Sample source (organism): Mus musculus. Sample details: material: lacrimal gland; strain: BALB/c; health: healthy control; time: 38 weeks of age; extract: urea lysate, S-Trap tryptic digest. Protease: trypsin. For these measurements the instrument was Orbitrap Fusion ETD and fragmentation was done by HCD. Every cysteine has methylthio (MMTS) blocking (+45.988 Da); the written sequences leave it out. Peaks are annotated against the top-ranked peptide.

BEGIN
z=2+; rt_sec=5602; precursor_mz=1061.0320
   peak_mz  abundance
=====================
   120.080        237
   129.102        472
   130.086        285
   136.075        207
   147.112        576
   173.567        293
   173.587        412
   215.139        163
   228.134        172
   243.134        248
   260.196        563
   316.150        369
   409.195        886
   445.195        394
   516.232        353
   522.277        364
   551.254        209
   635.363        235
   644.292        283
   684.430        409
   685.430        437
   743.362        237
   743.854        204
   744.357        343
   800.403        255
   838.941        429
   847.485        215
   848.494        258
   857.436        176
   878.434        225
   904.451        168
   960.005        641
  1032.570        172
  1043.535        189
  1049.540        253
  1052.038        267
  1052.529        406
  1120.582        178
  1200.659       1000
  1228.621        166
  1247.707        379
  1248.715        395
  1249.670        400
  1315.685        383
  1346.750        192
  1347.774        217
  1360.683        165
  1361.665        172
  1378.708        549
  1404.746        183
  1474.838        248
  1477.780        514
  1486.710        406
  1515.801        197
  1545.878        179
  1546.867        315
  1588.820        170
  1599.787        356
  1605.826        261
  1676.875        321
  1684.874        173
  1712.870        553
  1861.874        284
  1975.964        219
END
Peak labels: y1 at 147.112, y2 at 260.196, y3 at 409.195, y4 at 522.277, y5 at 635.363, y8 at 1049.540, y10 at 1249.670, y11 at 1378.708, y12 at 1477.780, y13 at 1605.826, y14 at 1676.875, y14++ at 838.941, y16++ at 960.005, b3 at 316.150, b4 at 445.195, b5 at 516.232, b6 at 644.292, b7 at 743.362, b11 at 1228.621, b13 at 1486.710, b13++ at 743.854, b14 at 1599.787, b14++ at 800.403, b15 at 1712.870, b16 at 1861.874, y1-H2O at 129.102, y1-NH3 at 130.086, y11-H2O at 1360.683, y11-NH3 at 1361.665, y13-NH3 at 1588.820, a15 at 1684.874, prec-H2O++ at 1052.038, prec-NH3++ at 1052.529, internal LE-CO at 215.139, internal QV at 228.134, internal LE at 243.134, b13++ 13C at 744.357
Candidates, best first:
1. SDLEAQVESLREELLCLK [0.99]
PTMs: only the fixed ones; Chemical formula: C89H153N23O32S2; Calculated monoisotopic mass: 2120.0493 Da; Precursor error: +0.0 ppm; Explained intensity: 63%; Bonds covered: 14 of 17; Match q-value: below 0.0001; Source protein: Keratin, type I cuticular Ha4 (Krt34, Q9D646); Residues: 174-191; Species: Mus musculus; Precursor neutral mass: 2120.049 Da